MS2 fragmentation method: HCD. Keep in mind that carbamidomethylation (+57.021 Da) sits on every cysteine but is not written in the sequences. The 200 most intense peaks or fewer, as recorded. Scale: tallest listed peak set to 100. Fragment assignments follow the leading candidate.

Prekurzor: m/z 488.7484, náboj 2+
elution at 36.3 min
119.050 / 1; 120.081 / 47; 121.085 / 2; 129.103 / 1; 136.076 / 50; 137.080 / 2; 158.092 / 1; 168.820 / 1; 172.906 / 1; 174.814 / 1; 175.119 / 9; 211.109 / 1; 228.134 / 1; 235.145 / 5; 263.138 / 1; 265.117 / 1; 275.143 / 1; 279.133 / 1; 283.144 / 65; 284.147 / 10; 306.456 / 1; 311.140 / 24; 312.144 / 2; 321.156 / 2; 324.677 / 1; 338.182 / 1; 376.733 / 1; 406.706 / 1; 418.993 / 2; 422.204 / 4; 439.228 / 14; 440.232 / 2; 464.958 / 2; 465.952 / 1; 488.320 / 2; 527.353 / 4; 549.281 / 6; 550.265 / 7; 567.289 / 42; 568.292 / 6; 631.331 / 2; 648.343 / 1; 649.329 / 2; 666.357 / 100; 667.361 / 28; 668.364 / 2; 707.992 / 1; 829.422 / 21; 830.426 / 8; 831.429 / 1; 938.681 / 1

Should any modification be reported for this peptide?
None.

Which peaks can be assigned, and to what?
175.119,y1
338.182,y2
439.228,y3
567.289,y4
666.357,y5
829.422,y6
311.140,b2
158.092,y1-NH3
321.156,y2-NH3
422.204,y3-NH3
549.281,y4-H2O
550.265,y4-NH3
275.143,y4-H2O 2+
648.343,y5-H2O
649.329,y5-NH3
324.677,y5-H2O 2+
406.706,y6-NH3 2+
283.144,a2
228.134,int(VQ)
235.145,int(YV-CO)
263.138,int(YV)
265.117,int(TY)
120.081,F immonium
136.076,Y immonium
121.085,F immonium isotope
137.080,Y immonium isotope
284.147,a2 isotope
312.144,b2 isotope
440.232,y3 isotope
568.292,y4 isotope
667.361,y5 isotope
668.364,y5 2nd isotope
830.426,y6 isotope
831.429,y6 2nd isotope

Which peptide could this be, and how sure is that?
FYVQTYR
P(correct): 99%